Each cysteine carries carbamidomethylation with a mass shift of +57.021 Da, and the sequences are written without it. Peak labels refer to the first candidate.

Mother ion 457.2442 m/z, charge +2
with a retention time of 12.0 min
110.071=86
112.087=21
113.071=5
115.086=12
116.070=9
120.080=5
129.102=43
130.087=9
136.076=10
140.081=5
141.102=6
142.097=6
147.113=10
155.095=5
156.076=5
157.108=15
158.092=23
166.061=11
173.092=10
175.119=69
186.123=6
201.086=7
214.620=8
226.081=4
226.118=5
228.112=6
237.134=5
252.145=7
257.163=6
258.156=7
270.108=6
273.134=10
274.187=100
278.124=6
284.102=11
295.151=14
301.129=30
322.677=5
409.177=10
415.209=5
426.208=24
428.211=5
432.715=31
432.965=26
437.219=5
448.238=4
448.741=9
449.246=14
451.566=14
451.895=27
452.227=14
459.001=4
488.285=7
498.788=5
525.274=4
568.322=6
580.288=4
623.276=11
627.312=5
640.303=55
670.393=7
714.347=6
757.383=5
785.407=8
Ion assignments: y(1) = 175.119, y(2) = 274.187, y(4) = 488.285, y(7) = 757.383, b(4) = 426.208, b(5) = 525.274, b(6) = 640.303, y(1)-H2O = 157.108, y(1)-NH3 = 158.092, y(2)-NH3 = 257.163, b(2)-NH3 = 237.134, b(4)-NH3 = 409.177, b(6)-NH3 = 623.276, p-H2O²⁺ = 448.238, internal PGD = 270.108, imm R-NH3 = 112.087
Top hit: RPGDVN[Deamidated]VR
Probability: 0.99
Modified residues: deamidation on N6; Precursor mass error: -4.2 ppm; Cleavages seen: 5 of 7; Source protein: SWI/SNF-related matrix-associated actin-dependent regulator of chromatin subfamily D member 1 (SMARCD1, Q96GM5); Precursor neutral mass: 912.474 Da; Residues whose order the peaks leave open: P2-D4

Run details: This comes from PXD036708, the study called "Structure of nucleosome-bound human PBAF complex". The sample is from Homo sapiens. The sample: strain: Expi293F; material: purified recombinant PBAF complex bound to acetylated nucleosome; treatment: DSS cross-linking with ADP-BeF3. enzyme=trypsin. Spectra were acquired by HCD fragmentation; the instrument was Q Exactive.